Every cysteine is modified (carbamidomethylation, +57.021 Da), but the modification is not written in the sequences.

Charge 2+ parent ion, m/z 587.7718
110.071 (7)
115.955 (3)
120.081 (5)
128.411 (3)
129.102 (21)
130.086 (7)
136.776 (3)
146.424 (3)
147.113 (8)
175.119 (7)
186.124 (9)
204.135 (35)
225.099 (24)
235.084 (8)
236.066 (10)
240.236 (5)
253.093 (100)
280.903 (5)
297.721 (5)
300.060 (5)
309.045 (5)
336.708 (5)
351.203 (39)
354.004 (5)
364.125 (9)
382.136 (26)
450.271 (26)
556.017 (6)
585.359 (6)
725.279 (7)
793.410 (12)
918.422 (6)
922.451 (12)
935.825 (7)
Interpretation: DHELDDVFGK 0.99
Modified residues: none
Elemental formula: C51H75N13O19
Mass error: -1.0 ppm
Intensity explained: 80%
Cleavages seen: 6 of 9
Protein match: Cytochrome P450 4V2 (CYP4V2, Q6ZWL3)
Species: Homo sapiens
Neutral mass: 1173.529 Da
Ions assigned: 110.071 (imm(H)) | 120.081 (imm(F)) | 129.102 (y1-H2O) | 130.086 (y1-NH3) | 147.113 (y1) | 186.124 (y2-H2O) | 204.135 (y2) | 225.099 (a2) | 235.084 (b2-H2O) | 253.093 (b2) | 351.203 (y3) | 364.125 (b3-H2O) | 382.136 (b3) | 450.271 (y4) | 725.279 (b6) | 793.410 (y7) | 922.451 (y8)

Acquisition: The sample derives from Homo sapiens. Fragmented by HCD.